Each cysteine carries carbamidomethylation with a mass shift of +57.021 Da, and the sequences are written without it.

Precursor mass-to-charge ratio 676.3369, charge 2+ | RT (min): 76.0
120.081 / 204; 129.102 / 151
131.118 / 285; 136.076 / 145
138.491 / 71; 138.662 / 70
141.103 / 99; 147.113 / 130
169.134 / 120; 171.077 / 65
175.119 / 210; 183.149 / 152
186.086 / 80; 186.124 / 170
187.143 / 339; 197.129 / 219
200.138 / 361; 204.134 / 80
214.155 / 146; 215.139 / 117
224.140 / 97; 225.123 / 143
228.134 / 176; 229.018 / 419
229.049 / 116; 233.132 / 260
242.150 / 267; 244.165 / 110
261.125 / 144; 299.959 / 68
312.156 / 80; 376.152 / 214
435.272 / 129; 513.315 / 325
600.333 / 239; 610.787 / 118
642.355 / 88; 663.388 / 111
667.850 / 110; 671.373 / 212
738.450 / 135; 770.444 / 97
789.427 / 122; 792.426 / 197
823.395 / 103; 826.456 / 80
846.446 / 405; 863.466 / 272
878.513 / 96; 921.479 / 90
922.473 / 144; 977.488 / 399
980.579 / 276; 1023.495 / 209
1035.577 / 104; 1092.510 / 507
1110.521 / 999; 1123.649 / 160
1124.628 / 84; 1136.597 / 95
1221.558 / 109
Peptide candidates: {"LQSCAEIDLFR": "99%"}
Mods: only the fixed ones
Calculated mass: 1350.6602 Da
Mass error: -0.7 ppm
Matched intensity: 34%
Cleavages seen: 7 of 10
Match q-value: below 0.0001
Source protein: Kelch-like protein 26 (KLHL26, Q53HC5)
Precursor neutral mass: 1350.659 Da
Peak identities:
120.081 / 204 F immonium; 129.102 / 151 n/a
131.118 / 285 n/a; 136.076 / 145 n/a
138.491 / 71 n/a; 138.662 / 70 n/a
141.103 / 99 n/a; 147.113 / 130 n/a
169.134 / 120 n/a; 171.077 / 65 n/a
175.119 / 210 y1; 183.149 / 152 n/a
186.086 / 80 n/a; 186.124 / 170 n/a
187.143 / 339 n/a; 197.129 / 219 n/a
200.138 / 361 n/a; 204.134 / 80 n/a
214.155 / 146 a2; 215.139 / 117 n/a
224.140 / 97 b2-H2O; 225.123 / 143 b2-NH3
228.134 / 176 n/a; 229.018 / 419 n/a
229.049 / 116 n/a; 233.132 / 260 n/a
242.150 / 267 b2; 244.165 / 110 n/a
261.125 / 144 n/a; 299.959 / 68 n/a
312.156 / 80 b3-NH3; 376.152 / 214 n/a
435.272 / 129 y3; 513.315 / 325 n/a
600.333 / 239 n/a; 610.787 / 118 y10-H2O++
642.355 / 88 n/a; 663.388 / 111 y5
667.850 / 110 n/a; 671.373 / 212 n/a
738.450 / 135 n/a; 770.444 / 97 n/a
789.427 / 122 n/a; 792.426 / 197 y6
823.395 / 103 n/a; 826.456 / 80 n/a
846.446 / 405 n/a; 863.466 / 272 y7
878.513 / 96 n/a; 921.479 / 90 n/a
922.473 / 144 n/a; 977.488 / 399 n/a
980.579 / 276 n/a; 1023.495 / 209 y8
1035.577 / 104 n/a; 1092.510 / 507 y9-H2O
1110.521 / 999 y9; 1123.649 / 160 n/a
1124.628 / 84 n/a; 1136.597 / 95 n/a
1221.558 / 109 y10-NH3

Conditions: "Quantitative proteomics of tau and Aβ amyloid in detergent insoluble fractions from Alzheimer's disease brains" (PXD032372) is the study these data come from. Species sampled: Homo sapiens. Experimental condition: material: frontal cortex; clinical group: Alzheimer's disease. Proteolytic enzyme: trypsin. Fragmentation: HCD; instrument: Orbitrap Eclipse.